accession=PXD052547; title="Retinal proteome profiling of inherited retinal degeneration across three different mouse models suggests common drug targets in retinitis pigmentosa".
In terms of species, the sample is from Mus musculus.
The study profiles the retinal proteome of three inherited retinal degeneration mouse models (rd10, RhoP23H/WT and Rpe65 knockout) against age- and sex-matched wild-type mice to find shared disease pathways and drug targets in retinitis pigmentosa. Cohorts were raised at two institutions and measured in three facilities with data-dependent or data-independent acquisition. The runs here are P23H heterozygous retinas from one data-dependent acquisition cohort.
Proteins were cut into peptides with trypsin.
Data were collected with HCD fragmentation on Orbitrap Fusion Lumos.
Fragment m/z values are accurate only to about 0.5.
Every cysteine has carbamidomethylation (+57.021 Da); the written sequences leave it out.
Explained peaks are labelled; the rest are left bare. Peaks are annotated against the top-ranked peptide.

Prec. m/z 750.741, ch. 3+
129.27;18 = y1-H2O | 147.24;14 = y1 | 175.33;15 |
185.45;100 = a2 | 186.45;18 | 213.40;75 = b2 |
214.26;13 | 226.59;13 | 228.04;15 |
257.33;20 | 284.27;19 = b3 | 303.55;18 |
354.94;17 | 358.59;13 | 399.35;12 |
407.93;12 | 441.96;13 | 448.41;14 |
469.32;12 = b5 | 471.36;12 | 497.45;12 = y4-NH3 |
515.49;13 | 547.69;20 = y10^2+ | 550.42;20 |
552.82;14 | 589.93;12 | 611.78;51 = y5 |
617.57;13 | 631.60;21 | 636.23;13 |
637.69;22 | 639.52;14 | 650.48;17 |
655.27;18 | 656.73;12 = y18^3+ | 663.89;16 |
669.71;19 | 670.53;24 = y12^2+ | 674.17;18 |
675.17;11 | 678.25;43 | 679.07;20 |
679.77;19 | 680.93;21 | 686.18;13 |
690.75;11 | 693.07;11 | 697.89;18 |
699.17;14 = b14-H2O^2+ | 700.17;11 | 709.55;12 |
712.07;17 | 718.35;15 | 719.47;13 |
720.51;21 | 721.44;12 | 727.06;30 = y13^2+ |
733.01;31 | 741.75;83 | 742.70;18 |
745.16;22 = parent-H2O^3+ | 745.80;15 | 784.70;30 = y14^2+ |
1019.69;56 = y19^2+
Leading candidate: VLAGQTLDIN[+0.9840]MAGEPKPNRPK, probability 40%; VLAGQTLDINMAGEPKPNRPK picked at isotope +1, probability 25%